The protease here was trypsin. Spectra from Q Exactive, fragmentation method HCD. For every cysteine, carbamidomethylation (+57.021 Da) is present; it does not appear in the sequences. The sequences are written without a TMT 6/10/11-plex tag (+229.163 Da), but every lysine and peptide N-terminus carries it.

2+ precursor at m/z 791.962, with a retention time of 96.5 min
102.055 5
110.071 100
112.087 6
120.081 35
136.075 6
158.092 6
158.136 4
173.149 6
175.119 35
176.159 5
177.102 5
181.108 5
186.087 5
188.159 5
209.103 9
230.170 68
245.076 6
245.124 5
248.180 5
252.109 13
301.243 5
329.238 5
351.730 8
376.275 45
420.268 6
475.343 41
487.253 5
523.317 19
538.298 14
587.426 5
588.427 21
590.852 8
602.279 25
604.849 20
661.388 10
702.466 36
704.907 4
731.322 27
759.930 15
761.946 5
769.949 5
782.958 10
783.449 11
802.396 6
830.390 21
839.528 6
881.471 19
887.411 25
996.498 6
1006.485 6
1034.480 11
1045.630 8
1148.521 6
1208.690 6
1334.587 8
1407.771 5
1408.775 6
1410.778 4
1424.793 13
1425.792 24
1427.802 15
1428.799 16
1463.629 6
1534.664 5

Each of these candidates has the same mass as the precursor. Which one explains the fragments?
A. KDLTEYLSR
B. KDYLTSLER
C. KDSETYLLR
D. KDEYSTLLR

A, which is KDLTEYLSR.

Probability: 99%
Marked peaks: y1 175.119; y4 538.298; y7 881.471; y8 996.498; b1 587.426; b5 1045.630; b5^2 523.317; b6 1208.690; b6^2 604.849; b7^2 661.388; b8^2 704.907; y1-NH3 158.092; y2-NH3 245.124; precursor-H2O^2 782.958; precursor-NH3^2 783.449; imm(E) 102.055; imm(R-NH3) 112.087; imm(Y) 136.075; intact tag 230.170